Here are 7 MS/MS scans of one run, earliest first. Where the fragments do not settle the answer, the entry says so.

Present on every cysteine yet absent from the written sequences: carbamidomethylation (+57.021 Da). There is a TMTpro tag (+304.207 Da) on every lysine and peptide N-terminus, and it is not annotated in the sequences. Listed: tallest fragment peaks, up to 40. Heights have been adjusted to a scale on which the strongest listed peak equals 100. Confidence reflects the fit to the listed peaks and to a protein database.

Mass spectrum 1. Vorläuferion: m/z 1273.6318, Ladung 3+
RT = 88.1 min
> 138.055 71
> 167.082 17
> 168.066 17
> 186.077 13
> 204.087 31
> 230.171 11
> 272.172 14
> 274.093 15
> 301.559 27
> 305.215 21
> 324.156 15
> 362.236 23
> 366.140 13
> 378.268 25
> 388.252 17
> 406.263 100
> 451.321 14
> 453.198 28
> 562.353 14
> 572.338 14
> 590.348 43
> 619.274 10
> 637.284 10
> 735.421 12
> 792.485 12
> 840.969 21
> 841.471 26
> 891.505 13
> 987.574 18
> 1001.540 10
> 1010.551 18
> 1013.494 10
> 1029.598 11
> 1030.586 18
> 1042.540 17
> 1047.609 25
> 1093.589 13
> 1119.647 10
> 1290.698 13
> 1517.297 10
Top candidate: TPSPPEEPS[+79.9663]PLPSPTAS[+79.9663]PNHTLAPASPAPVRPR via the M+2 peak
Chance of being right: 35%
Other contenders: TPSPPEEPS[+79.9663]PLPS[+79.9663]PTASPNHTLAPASPAPVRPR via the M+2 peak - 25%; TPSPPEEPSPLPS[+79.9663]PTAS[+79.9663]PNHTLAPASPAPVRPR via the M+2 peak - 15%; TPSPPEEPS[+79.9663]PLPSPT[+79.9663]ASPNHTLAPASPAPVRPR via the M+2 peak - 5%
Too few site-determining ions to place the modification firmly.
Interpreted peaks, assuming the first:
> 138.055 71 n/a
> 167.082 17 n/a
> 168.066 17 n/a
> 186.077 13 n/a
> 204.087 31 n/a
> 230.171 11 n/a
> 272.172 14 y2
> 274.093 15 n/a
> 301.559 27 n/a
> 305.215 21 cleaved tag
> 324.156 15 internal PPE
> 362.236 23 n/a
> 366.140 13 n/a
> 378.268 25 a1
> 388.252 17 n/a
> 406.263 100 b1
> 451.321 14 n/a
> 453.198 28 internal PPEE
> 562.353 14 a3
> 572.338 14 b3-H2O
> 590.348 43 b3
> 619.274 10 n/a
> 637.284 10 internal PSPPEE
> 735.421 12 y14++
> 792.485 12 y7
> 840.969 21 y16++
> 841.471 26 y16++ isotope
> 891.505 13 n/a
> 987.574 18 n/a
> 1001.540 10 n/a
> 1010.551 18 n/a
> 1013.494 10 n/a
> 1029.598 11 y10-H2O
> 1030.586 18 y10-NH3
> 1042.540 17 b7
> 1047.609 25 y10
> 1093.589 13 n/a
> 1119.647 10 n/a
> 1290.698 13 n/a
> 1517.297 10 n/a

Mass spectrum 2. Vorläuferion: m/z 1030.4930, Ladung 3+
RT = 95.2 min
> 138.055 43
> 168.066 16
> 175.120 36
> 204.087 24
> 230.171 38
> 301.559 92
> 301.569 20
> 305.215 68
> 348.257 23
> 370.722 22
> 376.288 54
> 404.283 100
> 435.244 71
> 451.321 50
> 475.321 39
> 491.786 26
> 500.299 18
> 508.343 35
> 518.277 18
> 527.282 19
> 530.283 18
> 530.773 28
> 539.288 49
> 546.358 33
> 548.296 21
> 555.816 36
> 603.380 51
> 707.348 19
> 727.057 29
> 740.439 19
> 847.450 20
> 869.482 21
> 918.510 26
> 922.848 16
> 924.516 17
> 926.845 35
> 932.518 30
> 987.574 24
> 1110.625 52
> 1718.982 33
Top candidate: VAAGHELQPLAIVDQRPS[+79.9663]S[+79.9663]RASS[+79.9663]R
Chance of being right: 30%
Other contenders: VAAGHELQPLAIVDQRPSS[+79.9663]RAS[+79.9663]S[+79.9663]R - 25%; VAAGHELQPLAIVDQRPS[+79.9663]SRAS[+79.9663]S[+79.9663]R - 25%; VAAGHELQPLAIVDQRPS[+79.9663]S[+79.9663]RAS[+79.9663]SR - 10%
Too few site-determining ions to place the modification firmly.
Interpreted peaks, assuming the first:
> 138.055 43 n/a
> 168.066 16 n/a
> 175.120 36 y1
> 204.087 24 n/a
> 230.171 38 n/a
> 301.559 92 n/a
> 301.569 20 n/a
> 305.215 68 cleaved tag
> 348.257 23 n/a
> 370.722 22 b5++
> 376.288 54 a1
> 404.283 100 b1
> 435.244 71 b6++
> 451.321 50 n/a
> 475.321 39 b2
> 491.786 26 b7++
> 500.299 18 n/a
> 508.343 35 n/a
> 518.277 18 n/a
> 527.282 19 n/a
> 530.283 18 n/a
> 530.773 28 n/a
> 539.288 49 n/a
> 546.358 33 b3
> 548.296 21 n/a
> 555.816 36 b8++
> 603.380 51 b4
> 707.348 19 n/a
> 727.057 29 n/a
> 740.439 19 b5
> 847.450 20 n/a
> 869.482 21 b6
> 918.510 26 n/a
> 922.848 16 n/a
> 924.516 17 n/a
> 926.845 35 n/a
> 932.518 30 n/a
> 987.574 24 n/a
> 1110.625 52 b8
> 1718.982 33 b14

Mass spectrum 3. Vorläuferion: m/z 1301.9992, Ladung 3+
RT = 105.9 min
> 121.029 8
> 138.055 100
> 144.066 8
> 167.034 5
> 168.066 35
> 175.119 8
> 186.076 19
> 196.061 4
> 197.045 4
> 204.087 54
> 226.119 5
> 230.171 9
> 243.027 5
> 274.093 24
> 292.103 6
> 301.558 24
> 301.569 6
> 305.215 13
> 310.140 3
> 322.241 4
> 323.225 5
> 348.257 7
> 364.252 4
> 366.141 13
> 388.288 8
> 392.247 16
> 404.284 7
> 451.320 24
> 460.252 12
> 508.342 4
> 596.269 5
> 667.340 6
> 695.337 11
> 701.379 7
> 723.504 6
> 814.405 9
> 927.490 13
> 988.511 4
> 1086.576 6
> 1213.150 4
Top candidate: SPPDQSAVPNT[+79.9663]PPSTPVKLEEDLPQEPTSR via the M+2 peak
Chance of being right: 30%
Other contenders: SPPDQSAVPNTPPST[+79.9663]PVKLEEDLPQEPTSR via the M+2 peak - 15%; SPPDQSAVPNTPPS[+79.9663]TPVKLEEDLPQEPTSR via the M+2 peak - 10%
Too few site-determining ions to place the modification firmly.
Interpreted peaks, assuming the first:
> 121.029 8 n/a
> 138.055 100 n/a
> 144.066 8 n/a
> 167.034 5 n/a
> 168.066 35 n/a
> 175.119 8 y1
> 186.076 19 n/a
> 196.061 4 n/a
> 197.045 4 n/a
> 204.087 54 n/a
> 226.119 5 n/a
> 230.171 9 n/a
> 243.027 5 n/a
> 274.093 24 n/a
> 292.103 6 n/a
> 301.558 24 n/a
> 301.569 6 n/a
> 305.215 13 cleaved tag
> 310.140 3 n/a
> 322.241 4 n/a
> 323.225 5 n/a
> 348.257 7 n/a
> 364.252 4 a1
> 366.141 13 n/a
> 388.288 8 n/a
> 392.247 16 b1
> 404.284 7 n/a
> 451.320 24 n/a
> 460.252 12 y4
> 508.342 4 n/a
> 596.269 5 n/a
> 667.340 6 n/a
> 695.337 11 n/a
> 701.379 7 b4
> 723.504 6 n/a
> 814.405 9 y7
> 927.490 13 y8
> 988.511 4 n/a
> 1086.576 6 b8
> 1213.150 4 n/a

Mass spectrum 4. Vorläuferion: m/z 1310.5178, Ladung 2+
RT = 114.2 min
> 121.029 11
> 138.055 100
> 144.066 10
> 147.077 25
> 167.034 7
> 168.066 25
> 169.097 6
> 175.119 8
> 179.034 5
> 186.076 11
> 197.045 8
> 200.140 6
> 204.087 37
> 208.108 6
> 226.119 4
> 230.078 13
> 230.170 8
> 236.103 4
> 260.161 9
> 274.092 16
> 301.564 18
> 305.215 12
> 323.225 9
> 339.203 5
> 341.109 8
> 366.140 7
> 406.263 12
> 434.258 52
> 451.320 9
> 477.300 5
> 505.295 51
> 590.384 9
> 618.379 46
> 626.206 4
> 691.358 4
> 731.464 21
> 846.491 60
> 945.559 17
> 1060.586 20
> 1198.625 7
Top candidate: EALLDVDS[+79.9663]S[+79.9663]PEGS[+79.9663]GTEDNLQ
Chance of being right: 35%
Other contenders: EALLDVDS[+79.9663]S[+79.9663]PEGSGT[+79.9663]EDNLQ - 30%; EALLDVDSS[+79.9663]PEGS[+79.9663]GT[+79.9663]EDNLQ - 15%
Too few site-determining ions to place the modification firmly.
Interpreted peaks, assuming the first:
> 121.029 11 n/a
> 138.055 100 n/a
> 144.066 10 n/a
> 147.077 25 y1
> 167.034 7 n/a
> 168.066 25 n/a
> 169.097 6 n/a
> 175.119 8 n/a
> 179.034 5 n/a
> 186.076 11 n/a
> 197.045 8 n/a
> 200.140 6 n/a
> 204.087 37 n/a
> 208.108 6 n/a
> 226.119 4 n/a
> 230.078 13 internal DN
> 230.170 8 n/a
> 236.103 4 n/a
> 260.161 9 y2
> 274.092 16 n/a
> 301.564 18 n/a
> 305.215 12 cleaved tag
> 323.225 9 n/a
> 339.203 5 n/a
> 341.109 8 n/a
> 366.140 7 n/a
> 406.263 12 a1
> 434.258 52 b1
> 451.320 9 n/a
> 477.300 5 a2
> 505.295 51 b2
> 590.384 9 a3
> 618.379 46 b3
> 626.206 4 n/a
> 691.358 4 n/a
> 731.464 21 b4
> 846.491 60 b5
> 945.559 17 b6
> 1060.586 20 b7
> 1198.625 7 n/a

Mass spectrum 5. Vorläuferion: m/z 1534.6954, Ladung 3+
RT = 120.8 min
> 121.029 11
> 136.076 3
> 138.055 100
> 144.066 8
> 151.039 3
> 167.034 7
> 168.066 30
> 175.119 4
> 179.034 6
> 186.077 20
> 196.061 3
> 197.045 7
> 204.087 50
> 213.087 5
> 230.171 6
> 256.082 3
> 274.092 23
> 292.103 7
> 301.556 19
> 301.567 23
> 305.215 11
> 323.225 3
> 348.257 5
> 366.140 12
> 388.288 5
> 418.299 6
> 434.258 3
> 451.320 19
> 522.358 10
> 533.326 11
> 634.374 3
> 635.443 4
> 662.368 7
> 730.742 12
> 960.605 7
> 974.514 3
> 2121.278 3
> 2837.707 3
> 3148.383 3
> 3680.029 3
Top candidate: IDEPNTPYHNM[+15.9949]IGDDEDAYSDSEGNEVMT[+79.9663]PDILAK via the M+2 peak
Chance of being right: 25%
Other contenders: IDEPNTPY[+79.9663]HNMIGDDEDAYSDSEGNEVM[+15.9949]TPDILAK via the M+2 peak - 10%; IDEPNTPY[+79.9663]HNM[+15.9949]IGDDEDAYSDSEGNEVMTPDILAK via the M+2 peak - 10%
Too few site-determining ions to place the modification firmly.
Interpreted peaks, assuming the first:
> 121.029 11 n/a
> 136.076 3 immonium Y
> 138.055 100 n/a
> 144.066 8 n/a
> 151.039 3 n/a
> 167.034 7 n/a
> 168.066 30 n/a
> 175.119 4 n/a
> 179.034 6 n/a
> 186.077 20 n/a
> 196.061 3 n/a
> 197.045 7 n/a
> 204.087 50 n/a
> 213.087 5 n/a
> 230.171 6 n/a
> 256.082 3 n/a
> 274.092 23 n/a
> 292.103 7 n/a
> 301.556 19 n/a
> 301.567 23 n/a
> 305.215 11 cleaved tag
> 323.225 3 n/a
> 348.257 5 n/a
> 366.140 12 n/a
> 388.288 5 n/a
> 418.299 6 b1
> 434.258 3 n/a
> 451.320 19 y1
> 522.358 10 y2
> 533.326 11 b2
> 634.374 3 a3
> 635.443 4 y3
> 662.368 7 b3
> 730.742 12 n/a
> 960.605 7 y6
> 974.514 3 b6
> 2121.278 3 n/a
> 2837.707 3 n/a
> 3148.383 3 n/a
> 3680.029 3 n/a

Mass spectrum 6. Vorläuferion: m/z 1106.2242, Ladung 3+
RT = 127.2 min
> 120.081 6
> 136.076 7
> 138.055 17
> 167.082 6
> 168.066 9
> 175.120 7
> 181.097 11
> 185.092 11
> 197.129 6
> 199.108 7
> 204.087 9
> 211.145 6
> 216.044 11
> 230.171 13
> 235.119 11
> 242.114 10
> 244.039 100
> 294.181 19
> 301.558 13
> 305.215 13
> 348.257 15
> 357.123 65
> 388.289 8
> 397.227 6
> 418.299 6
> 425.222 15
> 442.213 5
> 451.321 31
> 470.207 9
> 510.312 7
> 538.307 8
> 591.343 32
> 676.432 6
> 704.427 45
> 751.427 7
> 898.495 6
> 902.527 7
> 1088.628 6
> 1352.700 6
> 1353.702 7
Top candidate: GTQLPTVSPS[+79.9663]PPVMIPTVPHTEYIEGSP via the M+1 peak
Chance of being right: 30%
Other contenders: GTQLPTVSPSPPVMIPTVPHTEYIEGS[+79.9663]P via the M+1 peak - 20%
Too few site-determining ions to place the modification firmly.
Interpreted peaks, assuming the first:
> 120.081 6 n/a
> 136.076 7 immonium Y
> 138.055 17 n/a
> 167.082 6 n/a
> 168.066 9 n/a
> 175.120 7 n/a
> 181.097 11 n/a
> 185.092 11 y2-H2O
> 197.129 6 n/a
> 199.108 7 n/a
> 204.087 9 n/a
> 211.145 6 n/a
> 216.044 11 n/a
> 230.171 13 n/a
> 235.119 11 n/a
> 242.114 10 y3-H2O
> 244.039 100 n/a
> 294.181 19 internal PPV
> 301.558 13 n/a
> 305.215 13 cleaved tag
> 348.257 15 n/a
> 357.123 65 n/a
> 388.289 8 n/a
> 397.227 6 n/a
> 418.299 6 n/a
> 425.222 15 internal PPVM
> 442.213 5 n/a
> 451.321 31 n/a
> 470.207 9 n/a
> 510.312 7 n/a
> 538.307 8 internal PPVMI
> 591.343 32 b3
> 676.432 6 a4
> 704.427 45 b4
> 751.427 7 n/a
> 898.495 6 n/a
> 902.527 7 b6
> 1088.628 6 b8
> 1352.700 6 n/a
> 1353.702 7 n/a

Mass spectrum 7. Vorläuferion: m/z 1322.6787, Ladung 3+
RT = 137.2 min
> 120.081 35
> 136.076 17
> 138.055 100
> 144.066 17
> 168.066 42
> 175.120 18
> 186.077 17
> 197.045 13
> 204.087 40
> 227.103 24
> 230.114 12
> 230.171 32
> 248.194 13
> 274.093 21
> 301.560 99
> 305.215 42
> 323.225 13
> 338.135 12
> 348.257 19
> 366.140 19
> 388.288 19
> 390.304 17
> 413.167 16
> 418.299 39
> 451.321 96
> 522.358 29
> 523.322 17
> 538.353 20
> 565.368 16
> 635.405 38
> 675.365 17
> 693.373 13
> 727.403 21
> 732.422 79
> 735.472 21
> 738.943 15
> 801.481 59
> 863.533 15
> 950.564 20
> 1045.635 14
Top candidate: LFGLGASLLTQASTLM[+15.9949]SVQPEADTQGQPS[+79.9663]PSK via the M+2 peak
Chance of being right: 90%
Interpreted peaks:
> 120.081 35 immonium F
> 136.076 17 n/a
> 138.055 100 n/a
> 144.066 17 n/a
> 168.066 42 n/a
> 175.120 18 n/a
> 186.077 17 n/a
> 197.045 13 n/a
> 204.087 40 n/a
> 227.103 24 n/a
> 230.114 12 n/a
> 230.171 32 n/a
> 248.194 13 n/a
> 274.093 21 n/a
> 301.560 99 n/a
> 305.215 42 cleaved tag
> 323.225 13 n/a
> 338.135 12 n/a
> 348.257 19 n/a
> 366.140 19 n/a
> 388.288 19 n/a
> 390.304 17 a1
> 413.167 16 internal PEAD
> 418.299 39 b1
> 451.321 96 y1
> 522.358 29 n/a
> 523.322 17 n/a
> 538.353 20 y2
> 565.368 16 b2
> 635.405 38 y3
> 675.365 17 n/a
> 693.373 13 n/a
> 727.403 21 n/a
> 732.422 79 n/a
> 735.472 21 b4
> 738.943 15 n/a
> 801.481 59 y5-H3PO4
> 863.533 15 b6
> 950.564 20 b7
> 1045.635 14 b8-H2O

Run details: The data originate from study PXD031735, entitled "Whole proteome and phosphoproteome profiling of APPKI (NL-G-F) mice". The sample derives from Mus musculus. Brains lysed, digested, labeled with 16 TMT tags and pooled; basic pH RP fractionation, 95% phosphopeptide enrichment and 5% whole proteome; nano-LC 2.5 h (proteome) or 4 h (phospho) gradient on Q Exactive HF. Protein digestion was performed with trypsin. Fragmentation by HCD; spectra measured on Q Exactive HF.